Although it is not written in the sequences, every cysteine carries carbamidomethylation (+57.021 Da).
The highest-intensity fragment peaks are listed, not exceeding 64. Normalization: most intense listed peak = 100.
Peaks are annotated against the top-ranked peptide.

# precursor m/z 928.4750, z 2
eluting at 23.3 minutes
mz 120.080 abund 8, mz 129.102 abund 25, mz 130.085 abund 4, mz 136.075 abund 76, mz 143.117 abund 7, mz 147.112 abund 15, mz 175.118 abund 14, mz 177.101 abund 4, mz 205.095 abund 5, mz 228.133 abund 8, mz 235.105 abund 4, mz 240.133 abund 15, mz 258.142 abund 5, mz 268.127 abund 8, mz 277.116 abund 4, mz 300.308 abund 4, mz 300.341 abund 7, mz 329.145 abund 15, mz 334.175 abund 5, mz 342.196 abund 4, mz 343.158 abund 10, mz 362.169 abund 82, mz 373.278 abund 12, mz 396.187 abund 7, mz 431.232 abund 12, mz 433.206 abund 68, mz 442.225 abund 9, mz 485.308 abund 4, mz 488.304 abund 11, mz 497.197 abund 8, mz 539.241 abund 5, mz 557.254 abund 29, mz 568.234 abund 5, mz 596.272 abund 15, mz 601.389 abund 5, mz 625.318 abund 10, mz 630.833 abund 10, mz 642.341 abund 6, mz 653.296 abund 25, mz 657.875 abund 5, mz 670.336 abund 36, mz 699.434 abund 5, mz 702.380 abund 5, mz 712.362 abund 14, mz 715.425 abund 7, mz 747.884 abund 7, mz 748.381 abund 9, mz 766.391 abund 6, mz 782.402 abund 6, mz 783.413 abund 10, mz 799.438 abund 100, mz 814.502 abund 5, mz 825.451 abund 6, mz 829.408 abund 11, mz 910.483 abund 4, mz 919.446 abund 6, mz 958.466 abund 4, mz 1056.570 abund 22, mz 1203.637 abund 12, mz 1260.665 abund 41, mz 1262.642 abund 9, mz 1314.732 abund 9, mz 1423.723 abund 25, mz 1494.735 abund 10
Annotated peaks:
120.080 → immonium F
136.075 → immonium Y
175.118 → y1
177.101 → internal GF-CO
205.095 → internal GF
235.105 → internal YA
240.133 → internal EK-H2O
258.142 → internal EK
277.116 → internal FE
334.175 → a3
362.169 → b3
431.232 → y3
433.206 → b4
442.225 → internal EKPS
497.197 → internal YGFE
596.272 → b5
630.833 → y11 2+
653.296 → b6
702.380 → y6
712.362 → y12 2+
747.884 → y13 2+
748.381 → y13 2+ iso1
782.402 → y7-NH3
799.438 → y7
829.408 → y14 2+
919.446 → precursor-H2O 2+
1056.570 → y9
1203.637 → y10
1260.665 → y11
1423.723 → y12
1494.735 → y13
Likeliest peptide: [Formyl]-GIYAYGFEKPSAIQQR - 90%
Formula: C85H126N22O25; Calculated monoisotopic mass: 1854.9264 Da; Bonds covered: 10 of 15; Order not shown by the fragments: G1-I2, E8-K9, S11-I13

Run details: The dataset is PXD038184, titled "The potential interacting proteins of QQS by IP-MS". organism=Arabidopsis thaliana. Enzyme used for proteolysis: trypsin. The spectra come from LTQ, and fragmentation was by HCD.